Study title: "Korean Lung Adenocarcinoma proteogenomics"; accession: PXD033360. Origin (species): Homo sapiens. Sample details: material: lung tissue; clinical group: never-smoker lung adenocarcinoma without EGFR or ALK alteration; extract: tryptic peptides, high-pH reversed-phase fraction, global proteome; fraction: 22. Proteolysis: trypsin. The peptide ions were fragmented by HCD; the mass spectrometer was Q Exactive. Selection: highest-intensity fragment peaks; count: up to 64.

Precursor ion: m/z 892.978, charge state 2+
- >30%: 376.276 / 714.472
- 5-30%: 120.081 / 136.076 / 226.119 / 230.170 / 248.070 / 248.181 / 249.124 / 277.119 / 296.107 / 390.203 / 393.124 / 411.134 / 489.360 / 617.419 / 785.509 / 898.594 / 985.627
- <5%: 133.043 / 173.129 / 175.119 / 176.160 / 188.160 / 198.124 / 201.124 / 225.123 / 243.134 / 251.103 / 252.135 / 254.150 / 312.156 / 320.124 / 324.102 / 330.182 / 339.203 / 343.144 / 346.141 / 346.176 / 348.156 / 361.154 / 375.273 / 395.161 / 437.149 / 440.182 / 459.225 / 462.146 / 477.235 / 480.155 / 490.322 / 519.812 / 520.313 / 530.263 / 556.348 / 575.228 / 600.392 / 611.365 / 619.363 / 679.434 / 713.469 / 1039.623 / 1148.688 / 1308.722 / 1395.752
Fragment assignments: 376.28 (y1 +K[TMT6plex]), 489.36 (y2 +I), 617.42 (y3 +Q), 714.47 (y4 +P), 785.51 (y5 +A), 898.59 (y6 +L), 985.63 (y7 +S), 1148.69 (y8 +Y), 1308.72 (y9 +C[Carbamidomethyl]), 1395.75 (y10 +S), 277.12 (b2 +FE), 390.20 (b3 +L), 477.24 (b4 +S), 600.39 (y3-NH3), 459.23 (b4-H2O), 249.12 (a2), 173.13 (internal-LS-CO), 198.12 (internal-PQ-CO), 201.12 (internal-LS), 225.12 (internal-EL-H2O), 226.12 (internal-PQ), 243.13 (internal-EL), 248.07 (internal-SC[Carbamidomethyl]), 251.10 (internal-YS), 296.11 (internal-C[Carbamidomethyl]Y-CO), 324.10 (internal-C[Carbamidomethyl]Y), 339.20 (internal-PQI), 343.14 (internal-LSC[Carbamidomethyl]-H2O), 361.15 (internal-LSC[Carbamidomethyl]), 393.12 (internal-SC[Carbamidomethyl]Y-H2O), 411.13 (internal-SC[Carbamidomethyl]Y), 120.08 (immonium F), 133.04 (immonium C(cam)), 136.08 (immonium Y), 230.17 (intact tag)
Candidate sequences:
* FELSC[Carbamidomethyl]YSLAPQIK[TMT6plex] [secure, 99%]
Intensity explained: 85%
Bonds covered: 11 of 12
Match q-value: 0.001
Source protein: Argininosuccinate synthase (ASS1, P00966)
Species: Homo sapiens
Neutral mass: 1783.941 Da